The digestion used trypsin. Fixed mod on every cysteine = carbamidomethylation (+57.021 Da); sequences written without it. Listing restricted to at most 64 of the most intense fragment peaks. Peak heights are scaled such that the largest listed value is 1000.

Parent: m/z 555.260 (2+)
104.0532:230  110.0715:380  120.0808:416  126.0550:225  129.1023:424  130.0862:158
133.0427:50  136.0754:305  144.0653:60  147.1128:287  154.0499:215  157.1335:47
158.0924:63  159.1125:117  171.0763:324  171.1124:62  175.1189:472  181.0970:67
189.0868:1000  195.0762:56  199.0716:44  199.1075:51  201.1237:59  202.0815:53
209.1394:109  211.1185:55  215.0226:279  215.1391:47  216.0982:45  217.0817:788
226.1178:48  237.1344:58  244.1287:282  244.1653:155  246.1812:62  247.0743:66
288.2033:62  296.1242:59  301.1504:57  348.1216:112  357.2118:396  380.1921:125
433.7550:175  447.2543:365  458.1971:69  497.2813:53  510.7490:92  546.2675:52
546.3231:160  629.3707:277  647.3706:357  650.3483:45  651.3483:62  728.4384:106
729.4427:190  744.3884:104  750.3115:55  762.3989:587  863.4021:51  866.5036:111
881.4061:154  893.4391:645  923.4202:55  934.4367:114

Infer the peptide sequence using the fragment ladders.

A precursor at m/z 555.260 with charge 2+ means a neutral mass of 1108.505 Da.

y ladder as read from the C-terminus, with water plus a proton (19.018) as the base:
y1 147.1128: +128.0950 = K
y2 246.1812: +99.0684 = V
y4 447.2543: +201.0731 = a gap, perhaps N + S
y5 546.3231: +99.0688 = V
y6 647.3706: +101.0475 = T
y7 762.3989: +115.0283 = D
y8 893.4391: +131.0402 = M
Intact peptide (MH+) less the final y ion: 216.07 = a gap, perhaps D + T, or E + S

b ladder, starting at 1.007 for a proton, read from the N-terminus:
b2 217.0817: +216.0744 = a gap, perhaps D + T, or E + S
b3 348.1216: +131.0399 = M

So far the sequence reads {216.0744}MDTV{201.0731}VK, with masses in place of the unread parts.

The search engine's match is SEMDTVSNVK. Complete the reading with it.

216.0744: SE, 216.075 by calculation
201.0731: SN, 201.075 by calculation
Calculated mass 1108.507 Da; observed 1108.505 Da.

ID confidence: very strong
Interpreted peaks: 104.05 is immonium M, 129.10 is y1-H2O+, 130.09 is y1-NH3+, 147.11 is y1+, 189.09 is a2+, 199.07 is b2-H2O+, 201.12 is TV internal, 202.08 is SN internal, 217.08 is b2+, 246.18 is y2+, 247.07 is MD internal, 301.15 is VSN internal, 348.12 is b3+, 447.25 is y4+, 546.32 is y5+, 647.37 is y6+, 744.39 is y7-H2O+, 762.40 is y7+, 893.44 is y8+